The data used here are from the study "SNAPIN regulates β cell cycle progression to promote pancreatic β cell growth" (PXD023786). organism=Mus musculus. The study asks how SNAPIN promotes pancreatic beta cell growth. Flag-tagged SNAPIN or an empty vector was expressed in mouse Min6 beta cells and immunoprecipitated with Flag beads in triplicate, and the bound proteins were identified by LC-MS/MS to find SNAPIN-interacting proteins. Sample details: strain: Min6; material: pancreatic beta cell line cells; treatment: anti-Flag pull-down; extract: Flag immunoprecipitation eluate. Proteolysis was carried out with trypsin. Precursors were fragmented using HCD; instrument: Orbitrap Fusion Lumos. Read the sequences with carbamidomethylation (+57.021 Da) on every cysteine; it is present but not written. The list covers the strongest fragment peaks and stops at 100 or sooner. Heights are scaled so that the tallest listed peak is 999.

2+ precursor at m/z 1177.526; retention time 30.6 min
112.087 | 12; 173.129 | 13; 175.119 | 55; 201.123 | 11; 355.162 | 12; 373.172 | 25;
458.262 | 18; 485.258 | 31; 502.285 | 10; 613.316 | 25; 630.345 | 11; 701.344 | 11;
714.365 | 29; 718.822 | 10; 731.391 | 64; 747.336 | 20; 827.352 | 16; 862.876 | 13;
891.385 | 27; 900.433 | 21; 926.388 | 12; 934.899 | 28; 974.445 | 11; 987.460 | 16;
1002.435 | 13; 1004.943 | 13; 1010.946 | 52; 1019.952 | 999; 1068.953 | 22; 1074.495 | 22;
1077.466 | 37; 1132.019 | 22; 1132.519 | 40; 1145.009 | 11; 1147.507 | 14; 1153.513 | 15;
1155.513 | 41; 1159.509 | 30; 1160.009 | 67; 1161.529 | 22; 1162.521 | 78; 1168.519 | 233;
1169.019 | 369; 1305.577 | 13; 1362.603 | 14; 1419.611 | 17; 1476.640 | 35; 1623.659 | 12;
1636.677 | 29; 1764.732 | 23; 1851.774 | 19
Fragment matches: y1 +R at 175.119, y5 at 502.285, y7 +GA at 630.345, y8 +T at 731.391, y17^2 at 718.822, y18^2 +G at 747.336, y19^2 +C at 827.352, y20^2 +A at 862.876, y21^2 +G at 891.385, y22^2 +S at 934.899, y24^2 +GL at 1019.952, y25^2 +D at 1077.466, b2 +SL at 201.123, b4 +DG at 373.172, b8 at 701.344, b19 at 1623.659, y5-17 at 485.258, y7-17 at 613.316, y8-17 at 714.365, y10-17 at 900.433, y11-17 at 987.460, y12-17 at 1074.495, y13-17 at 1161.529, y15-17 at 1305.577, y16-17 at 1362.603, y17-17 at 1419.611, y18-17 at 1476.640, y19-17 at 1636.677, y21-17 at 1764.732, y22-17 at 1851.774, y22-17^2 at 926.388, y24-18^2 at 1010.946, y25-17^2 at 1068.953, b4-18 at 355.162, a2 at 173.129, prec-18^2 at 1168.519, prec-17^2 at 1169.019, Imm-R-17 at 112.087
Call: SLDGLSGACGGGGSSSSGETGAGGGRR, confident
Modified residues: only the fixed ones; Calculated monoisotopic mass: 2353.0313 Da; Bond coverage: 13 of 26; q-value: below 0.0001; Source protein: BLOC-1-related complex subunit 6 (Borcs6, Q9D6W8); Residues: 173-199; Organism: Mus musculus